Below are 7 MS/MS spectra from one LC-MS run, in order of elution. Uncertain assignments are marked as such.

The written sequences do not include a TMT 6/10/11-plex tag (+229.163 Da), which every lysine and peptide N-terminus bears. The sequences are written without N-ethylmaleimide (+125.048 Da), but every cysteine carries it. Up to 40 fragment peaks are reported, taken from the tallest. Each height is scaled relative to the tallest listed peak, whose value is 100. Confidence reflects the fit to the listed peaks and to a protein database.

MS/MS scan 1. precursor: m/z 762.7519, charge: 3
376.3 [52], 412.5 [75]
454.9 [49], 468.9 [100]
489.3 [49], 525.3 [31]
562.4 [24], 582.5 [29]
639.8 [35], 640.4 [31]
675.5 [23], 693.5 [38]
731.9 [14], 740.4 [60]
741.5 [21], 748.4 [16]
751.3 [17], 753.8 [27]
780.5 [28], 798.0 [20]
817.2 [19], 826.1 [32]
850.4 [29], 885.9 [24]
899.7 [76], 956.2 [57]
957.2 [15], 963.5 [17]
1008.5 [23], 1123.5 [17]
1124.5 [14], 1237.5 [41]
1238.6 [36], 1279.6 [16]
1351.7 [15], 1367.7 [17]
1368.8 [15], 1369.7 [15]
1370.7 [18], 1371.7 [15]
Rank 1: ITHQNIINDCSGFIK
Estimated probability: 0.99
Molecular formula: C96[13C]8H166N24[15N]2O29S
Intensity explained: 67%
From protein: Long-chain-fatty-acid--CoA ligase 1 (Acsl1, P41216)
Residues: 289-303
Matched peaks:
b6++: 468.9
b13++: 899.7
b5++: 412.5
b14++: 956.2
y1: 376.3
y2: 489.3
y8: 1237.5
y4: 693.5
y8 isotope: 1238.6
b9++: 639.8
b12++: 826.1
b7++: 525.3
b8++: 582.5
y5: 780.5
b10++: 753.8
y7++: 562.4
y6: 1008.5
y4-H2O: 675.5
b12-H2O++: 817.2
y14-H2O++: 963.5
y7: 1123.5
y7 isotope: 1124.5

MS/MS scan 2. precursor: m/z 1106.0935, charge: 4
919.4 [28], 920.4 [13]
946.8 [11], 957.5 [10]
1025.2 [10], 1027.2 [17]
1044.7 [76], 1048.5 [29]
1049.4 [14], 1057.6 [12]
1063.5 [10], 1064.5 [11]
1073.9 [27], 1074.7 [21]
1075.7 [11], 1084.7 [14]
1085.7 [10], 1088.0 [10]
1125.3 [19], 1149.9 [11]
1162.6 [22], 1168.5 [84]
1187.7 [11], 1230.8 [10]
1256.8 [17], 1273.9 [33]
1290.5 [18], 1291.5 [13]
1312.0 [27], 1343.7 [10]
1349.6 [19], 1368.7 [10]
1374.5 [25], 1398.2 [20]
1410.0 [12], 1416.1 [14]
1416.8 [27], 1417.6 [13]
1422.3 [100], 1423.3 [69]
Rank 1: ANQNFDEIEGVRETSQVILRPGPSPNPTAVQNENLK isolated at M+1
Estimated probability: 0.30
Also possible: ANQNFDEIEGVRETSQVILRPGPSPNPTAVQN[+0.9840]ENLK, probability 0.15; ANQNFDEIEGVRETSQVILRPGPSPNPTAVQNEN[+0.9840]LK, probability 0.10; AN[+0.9840]QNFDEIEGVRETSQVILRPGPSPNPTAVQNENLK, probability 0.10; something else, probability 0.35
The 1 Da shift has two readings: isotope or deamidation.
Matched peaks, assuming the first:
y30+++: 1168.5
y27+++: 1044.7
b7: 1048.5
b6: 919.4
b9: 1290.5
b7 isotope: 1049.4
b6 isotope: 920.4
b9 isotope: 1291.5
y24++: 1410.0
y6-NH3: 957.5

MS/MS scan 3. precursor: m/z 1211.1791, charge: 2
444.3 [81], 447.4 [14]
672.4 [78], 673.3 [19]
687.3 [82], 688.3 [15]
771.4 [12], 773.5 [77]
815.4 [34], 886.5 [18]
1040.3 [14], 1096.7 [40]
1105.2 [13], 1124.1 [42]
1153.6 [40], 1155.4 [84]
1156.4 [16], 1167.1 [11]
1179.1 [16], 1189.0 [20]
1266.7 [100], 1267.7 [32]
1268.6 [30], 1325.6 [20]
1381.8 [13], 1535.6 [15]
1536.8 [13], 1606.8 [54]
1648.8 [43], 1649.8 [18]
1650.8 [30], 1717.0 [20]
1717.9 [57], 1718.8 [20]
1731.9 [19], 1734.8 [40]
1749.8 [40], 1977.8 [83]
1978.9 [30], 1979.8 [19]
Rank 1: VN[+0.9840]AGDQPGADLGPLITPQAK
Estimated probability: 0.95
Molecular formula: C101[13C]8H179N25[15N]2O34
Intensity explained: 81%
From protein: Methylmalonate-semialdehyde/malonate-semialdehyde dehydrogenase [acylating], mitochondrial (Aldh6a1, Q9EQ20)
Residues: 345-364
Matched peaks:
y10: 1266.7
b10: 1155.4
b5: 687.3
b2: 444.3
y4: 672.4
y5: 773.5
y15-NH3: 1717.9
y14: 1606.8
b15: 1648.8
y8: 1096.7
b16: 1749.8
y9: 1153.6
y15: 1734.8
b6: 815.4
y10 isotope: 1267.7
b11: 1268.6
b12: 1325.6
y15-NH3 isotope: 1718.8
y15-H2O: 1717.0
y4 isotope: 673.3
b16-H2O: 1731.9
b15 isotope: 1649.8
y6: 886.5
b10 isotope: 1156.4
b5 isotope: 688.3
b14: 1535.6
y2: 447.4
b9: 1040.3
y11: 1381.8
b14 isotope: 1536.8

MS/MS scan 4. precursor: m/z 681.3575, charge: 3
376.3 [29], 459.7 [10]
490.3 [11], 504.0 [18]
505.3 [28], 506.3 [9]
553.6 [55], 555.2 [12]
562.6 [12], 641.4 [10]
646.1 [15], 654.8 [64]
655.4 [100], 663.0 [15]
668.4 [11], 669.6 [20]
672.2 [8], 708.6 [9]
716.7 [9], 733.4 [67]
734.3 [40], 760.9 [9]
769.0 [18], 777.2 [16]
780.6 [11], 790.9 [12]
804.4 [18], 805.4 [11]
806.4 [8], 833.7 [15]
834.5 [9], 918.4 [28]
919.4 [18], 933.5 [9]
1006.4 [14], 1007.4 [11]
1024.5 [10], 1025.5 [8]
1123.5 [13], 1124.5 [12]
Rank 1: QFLDFGSVNACEK isolated at M+1
Estimated probability: 0.55
Also possible: Q[+0.9840]FLDFGSVNACEK, probability 0.40
The 1 Da shift has two readings: isotope or deamidation.
From protein: [Pyruvate dehydrogenase (acetyl-transferring)] kinase isozyme 1, mitochondrial (Pdk1, Q8BFP9)
Residues: 61-73
Matched peaks, assuming the first:
y3 or b4: 733.4
y9++ or b10++: 654.8
b8-H2O++: 553.6
y1: 376.3
y5: 918.4
y2 or b2: 505.3
y11++ or b11++: 769.0
y5 isotope: 919.4
y4: 804.4
b12++ or y12-H2O++: 833.7
b8: 1123.5
b8 isotope: 1124.5
y4 isotope: 805.4
y5++: 459.7
b7: 1024.5
b7 isotope: 1025.5

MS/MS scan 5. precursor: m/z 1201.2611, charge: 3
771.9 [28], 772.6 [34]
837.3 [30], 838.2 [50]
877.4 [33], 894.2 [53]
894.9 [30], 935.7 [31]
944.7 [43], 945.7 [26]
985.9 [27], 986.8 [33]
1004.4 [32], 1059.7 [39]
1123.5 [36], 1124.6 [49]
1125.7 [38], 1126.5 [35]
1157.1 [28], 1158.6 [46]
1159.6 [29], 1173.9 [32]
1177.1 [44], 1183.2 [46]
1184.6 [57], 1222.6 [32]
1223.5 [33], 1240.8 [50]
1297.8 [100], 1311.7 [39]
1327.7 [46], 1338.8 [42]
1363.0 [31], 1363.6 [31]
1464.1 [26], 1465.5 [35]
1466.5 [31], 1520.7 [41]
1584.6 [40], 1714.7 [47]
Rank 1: LKEAQNTCAMLTTFN[+0.9840]EVDMSNIQEMR
Estimated probability: 0.75
Also possible: LKEAQNTCAMLTTFNEVDMSNIQEMR isolated at M+1, probability 0.10; something else, probability 0.15
From protein: Dihydrolipoyllysine-residue succinyltransferase component of 2-oxoglutarate dehydrogenase complex, mitochondrial (Dlst, Q9D2G2)
Residues: 239-264
Matched peaks, assuming the first:
b18++: 1297.8
b11++: 894.2
y14: 1714.7
b12++: 944.7
b22++: 1520.7
b23++: 1584.6
y9: 1123.5
y7: 877.4
y10: 1222.6
b19++: 1363.6
b10++: 837.3
b9++: 771.9
b13-H2O++: 985.9
b21++: 1464.1

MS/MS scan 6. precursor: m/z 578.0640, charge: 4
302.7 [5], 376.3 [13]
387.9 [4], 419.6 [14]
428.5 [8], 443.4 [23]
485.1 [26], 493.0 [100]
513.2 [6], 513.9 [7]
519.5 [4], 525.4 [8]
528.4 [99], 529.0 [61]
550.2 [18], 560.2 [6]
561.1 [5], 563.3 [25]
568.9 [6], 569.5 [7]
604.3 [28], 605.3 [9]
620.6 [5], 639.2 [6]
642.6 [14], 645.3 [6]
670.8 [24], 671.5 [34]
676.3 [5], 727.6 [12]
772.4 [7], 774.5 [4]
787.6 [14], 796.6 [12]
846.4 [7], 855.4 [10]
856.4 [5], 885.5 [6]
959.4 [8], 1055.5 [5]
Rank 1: GWAPTLIGYSMQGLCK isolated at M+1
Estimated probability: 0.90
Molecular formula: C100[13C]8H168N22[15N]2O27S2
Intensity explained: 29%
From protein: Solute carrier family 25 member 3 (Slc25a3, Q8VEM8)
Residues: 117-132
Matched peaks:
y2: 604.3
b7++: 485.1
y9++: 670.8
y8++: 642.6
b13-H2O++: 787.6
y1: 376.3
b13++: 796.6
y10++: 727.6
b6: 855.4
y2 isotope: 605.3
b8++: 513.2
y5-NH3: 885.5
y2++: 302.7
b6 isotope: 856.4
y4: 774.5
y4++: 387.9

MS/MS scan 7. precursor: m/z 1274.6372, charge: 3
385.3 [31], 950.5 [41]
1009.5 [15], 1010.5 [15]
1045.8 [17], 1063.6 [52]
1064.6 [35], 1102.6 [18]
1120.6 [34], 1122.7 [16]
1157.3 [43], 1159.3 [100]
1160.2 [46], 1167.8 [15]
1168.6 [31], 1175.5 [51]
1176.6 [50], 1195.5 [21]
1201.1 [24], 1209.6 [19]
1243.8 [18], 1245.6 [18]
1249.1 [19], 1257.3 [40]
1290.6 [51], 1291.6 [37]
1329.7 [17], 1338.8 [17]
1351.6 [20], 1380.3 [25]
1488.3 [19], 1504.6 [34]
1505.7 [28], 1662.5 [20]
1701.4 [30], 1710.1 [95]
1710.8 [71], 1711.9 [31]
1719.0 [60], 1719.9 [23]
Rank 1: TVSYNGVLGPECGTEDINLTLDPYSENSIPLR isolated at M+1
Estimated probability: 0.50
Also possible: TVSYNGVLGPECGTEDINLTLDPYSEN[+0.9840]SIPLR, probability 0.05; something else, probability 0.45
Matched peaks, assuming the first:
b19++: 1159.3
b29-H2O++: 1710.1
b29++: 1719.0
b8: 1063.6
y11: 1290.6
y10: 1175.5
b7: 950.5
b21-H2O++: 1257.3
y11 isotope: 1291.6
b8 isotope: 1064.6
y13: 1504.6
b9: 1120.6
y3: 385.3
y13 isotope: 1505.7
b28++: 1662.5
b20++: 1209.6
b25-H2O++: 1488.3
b18++ or b9-H2O: 1102.6
b11-NH3: 1329.7

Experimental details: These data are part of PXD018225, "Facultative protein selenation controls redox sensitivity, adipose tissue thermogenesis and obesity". The sample was taken from Mus musculus. The study developed a mass spectrometric method to detect selenium incorporated into proteins in place of sulfur, focusing on thermogenic adipose tissue in mice. It examined facultative selenocysteine incorporation at cysteine sites such as UCP1 C253 and the effect of dietary selenium supplementation. Enzymatic digestion was performed using trypsin. Recorded with CID fragmentation (instrument: LTQ Orbitrap Velos). The fragment scans are low resolution (about ±0.5 m/z).